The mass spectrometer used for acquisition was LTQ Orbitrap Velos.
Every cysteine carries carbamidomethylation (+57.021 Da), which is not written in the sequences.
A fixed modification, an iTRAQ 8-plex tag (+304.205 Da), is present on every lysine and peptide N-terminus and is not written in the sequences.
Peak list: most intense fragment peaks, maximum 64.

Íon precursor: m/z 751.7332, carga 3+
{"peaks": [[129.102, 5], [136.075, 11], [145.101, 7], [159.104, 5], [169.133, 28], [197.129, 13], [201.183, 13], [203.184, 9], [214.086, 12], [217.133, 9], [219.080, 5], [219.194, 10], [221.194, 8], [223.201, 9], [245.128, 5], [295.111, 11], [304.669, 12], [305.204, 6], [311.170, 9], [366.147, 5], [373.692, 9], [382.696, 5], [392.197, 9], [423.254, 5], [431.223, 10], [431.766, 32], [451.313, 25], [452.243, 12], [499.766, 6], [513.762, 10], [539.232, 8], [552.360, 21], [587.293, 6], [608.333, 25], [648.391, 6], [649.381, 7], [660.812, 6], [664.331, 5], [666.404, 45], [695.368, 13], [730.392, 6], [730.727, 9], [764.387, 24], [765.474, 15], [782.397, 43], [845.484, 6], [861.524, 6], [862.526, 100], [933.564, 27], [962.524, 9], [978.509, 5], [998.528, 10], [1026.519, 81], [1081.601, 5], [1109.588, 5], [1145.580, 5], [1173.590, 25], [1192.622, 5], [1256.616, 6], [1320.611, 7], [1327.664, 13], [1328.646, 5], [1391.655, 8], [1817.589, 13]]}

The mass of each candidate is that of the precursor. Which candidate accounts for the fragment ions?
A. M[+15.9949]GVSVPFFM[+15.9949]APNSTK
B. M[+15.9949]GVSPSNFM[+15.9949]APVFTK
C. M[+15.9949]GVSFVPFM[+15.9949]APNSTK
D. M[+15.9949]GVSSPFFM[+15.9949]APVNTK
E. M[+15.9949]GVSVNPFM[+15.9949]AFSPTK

Candidate D.

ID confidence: 0.99
Annotation:
451.313  y1
552.360  y2
666.404  y3
765.474  y4
862.526  y5
431.766  y5++
933.564  y6
452.243  b1
608.333  b3
695.368  b4
782.397  b5
1026.519  b7
1173.590  b8
1320.611  b9
1391.655  b10
648.391  y3-H2O
649.381  y3-NH3
423.254  y5-NH3++
764.387  b5-H2O
962.524  b7-CH4SO
1109.588  b8-CH4SO
1256.616  b9-CH4SO
1327.664  b10-CH4SO
998.528  a7
1145.580  a8
730.392  precursor-CH4SO+++
169.133  internal-PV-CO
197.129  internal-PV
217.133  internal-PF-CO
219.080  internal-M[+15.9949]A
245.128  internal-PF
295.111  internal-FM[+15.9949]
311.170  internal-PVN
366.147  internal-FM[+15.9949]A
392.197  internal-PFF
539.232  internal-PFFM[+15.9949]
730.727  precursor-CH4SO+++ M+1
1328.646  b10-CH4SO M+1